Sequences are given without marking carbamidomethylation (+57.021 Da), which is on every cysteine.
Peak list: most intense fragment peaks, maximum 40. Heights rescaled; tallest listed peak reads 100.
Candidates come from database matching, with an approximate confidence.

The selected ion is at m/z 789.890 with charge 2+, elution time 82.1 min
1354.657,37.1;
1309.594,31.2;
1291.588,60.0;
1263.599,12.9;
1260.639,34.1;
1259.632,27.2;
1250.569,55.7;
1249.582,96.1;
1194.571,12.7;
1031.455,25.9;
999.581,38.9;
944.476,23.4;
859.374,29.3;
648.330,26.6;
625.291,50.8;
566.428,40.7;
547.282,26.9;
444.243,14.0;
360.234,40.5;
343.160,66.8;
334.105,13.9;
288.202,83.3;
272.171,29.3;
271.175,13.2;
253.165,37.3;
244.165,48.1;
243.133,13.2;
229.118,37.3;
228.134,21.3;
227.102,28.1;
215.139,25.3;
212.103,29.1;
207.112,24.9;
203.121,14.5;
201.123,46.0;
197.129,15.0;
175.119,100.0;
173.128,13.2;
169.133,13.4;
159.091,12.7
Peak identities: {"y1": 175.119, "y2": 288.202, "y10": 1194.571, "y11": 1309.594, "b7": 859.374, "b11": 1291.588, "y2-NH3": 271.175, "b2-NH3": 253.165}
Proposed sequence: IRDSEEEVFGELR
Match confidence: 0.90
Close rivals: none
PTMs: none; Molecular formula: C67H107N19O25; Theoretical neutral mass: 1577.7686 Da; Share of listed intensity explained: 27%; From protein: Transcriptional regulator, LysR family (SPO1872, Q5LS96); Residues: 92-104; Neutral mass: 1577.765 Da

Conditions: Species listed for the study: Alteromonas macleodii and Ruegeria pomeroyi DSS-3. Sample conditions: strain: DSS-3; material: cells; medium: acetate. The proteins were cleaved with trypsin. Data were collected on Orbitrap Fusion.